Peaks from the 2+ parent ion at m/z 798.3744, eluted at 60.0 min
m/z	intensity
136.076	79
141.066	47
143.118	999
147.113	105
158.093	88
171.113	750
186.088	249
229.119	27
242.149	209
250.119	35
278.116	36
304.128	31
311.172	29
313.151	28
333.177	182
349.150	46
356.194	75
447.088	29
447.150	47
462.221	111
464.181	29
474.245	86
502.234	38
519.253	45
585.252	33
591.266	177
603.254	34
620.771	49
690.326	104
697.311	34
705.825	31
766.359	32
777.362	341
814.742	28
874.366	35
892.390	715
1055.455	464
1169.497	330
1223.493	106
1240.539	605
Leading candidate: GKAVANYDSVEEGEK (0.90)
Chemical formula: C67H106N18O27
Monoisotopic mass: 1594.7475 Da
Error: -8.3 ppm
Intensity explained: 91%
Species: Homo sapiens
Residues whose order the peaks leave open: G1-K2, A3-V4, G13-E14
Peak annotations: 147.113 -> y1 | 333.177 -> y3 | 462.221 -> y4 | 591.266 -> y5 | 690.326 -> y6 | 777.362 -> y7 | 892.390 -> y8 | 1055.455 -> y9 | 1169.497 -> y10 | 585.252 -> y10++ | 1240.539 -> y11 | 620.771 -> y11++ | 705.825 -> y13++ | 697.311 -> y13-NH3++ | 143.118 -> internal AV-CO | 158.093 -> internal AN-CO | 171.113 -> internal AV | 186.088 -> internal AN | 229.119 -> internal VE | 242.149 -> internal AVA | 250.119 -> internal NY-CO | 278.116 -> internal NY | 349.150 -> internal ANY | 356.194 -> internal AVAN | 464.181 -> internal ANYD | 136.076 -> imm. Y

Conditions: Species of origin: Homo sapiens. Recorded for this sample: method: Q Exactive, LC-MS/MS. How were the ions fragmented? By HCD.